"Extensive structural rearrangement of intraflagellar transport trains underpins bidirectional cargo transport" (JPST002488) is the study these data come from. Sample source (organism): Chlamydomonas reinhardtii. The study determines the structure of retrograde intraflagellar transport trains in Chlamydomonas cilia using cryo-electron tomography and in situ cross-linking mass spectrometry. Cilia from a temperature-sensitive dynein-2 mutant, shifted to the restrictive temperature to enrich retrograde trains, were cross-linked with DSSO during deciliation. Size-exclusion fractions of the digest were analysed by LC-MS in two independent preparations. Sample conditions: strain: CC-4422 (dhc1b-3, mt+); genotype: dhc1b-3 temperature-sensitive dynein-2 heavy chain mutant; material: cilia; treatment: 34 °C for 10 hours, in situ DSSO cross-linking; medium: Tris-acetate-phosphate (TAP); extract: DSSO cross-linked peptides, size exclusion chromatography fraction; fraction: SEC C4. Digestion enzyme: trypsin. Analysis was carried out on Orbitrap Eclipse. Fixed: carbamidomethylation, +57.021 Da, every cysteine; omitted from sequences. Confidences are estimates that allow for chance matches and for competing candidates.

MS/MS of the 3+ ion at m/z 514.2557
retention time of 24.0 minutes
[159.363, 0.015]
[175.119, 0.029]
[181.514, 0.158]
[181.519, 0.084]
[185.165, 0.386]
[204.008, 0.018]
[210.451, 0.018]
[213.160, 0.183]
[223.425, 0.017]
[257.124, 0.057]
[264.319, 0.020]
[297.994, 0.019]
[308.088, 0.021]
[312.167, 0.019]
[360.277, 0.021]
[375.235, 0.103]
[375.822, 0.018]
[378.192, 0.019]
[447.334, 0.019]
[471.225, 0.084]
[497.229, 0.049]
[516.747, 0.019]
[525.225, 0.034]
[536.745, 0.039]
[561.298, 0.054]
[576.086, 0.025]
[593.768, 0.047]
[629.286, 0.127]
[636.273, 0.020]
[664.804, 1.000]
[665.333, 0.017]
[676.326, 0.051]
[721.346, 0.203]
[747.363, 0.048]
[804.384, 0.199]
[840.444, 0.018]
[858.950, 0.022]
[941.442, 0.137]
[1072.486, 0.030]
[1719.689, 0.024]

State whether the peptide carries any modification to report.
No.

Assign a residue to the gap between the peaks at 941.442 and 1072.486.
A gap of 131.044 fits methionine (M), residue mass 131.040.

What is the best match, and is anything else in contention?
- VLAANMHGADADSLR 99%

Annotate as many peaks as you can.
175.12: y1, 185.17: a2, 213.16: b2, 257.12: int(AAN), 375.24: y3, 471.23: y9 2+, 536.75: y10 2+, 561.30: y5, 593.77: y11 2+, 629.29: y12 2+, 664.80: y13 2+, 676.33: y6, 721.35: y14 2+, 747.36: y7, 804.38: y8, 941.44: y9, 1072.49: y10

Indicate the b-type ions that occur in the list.
b2.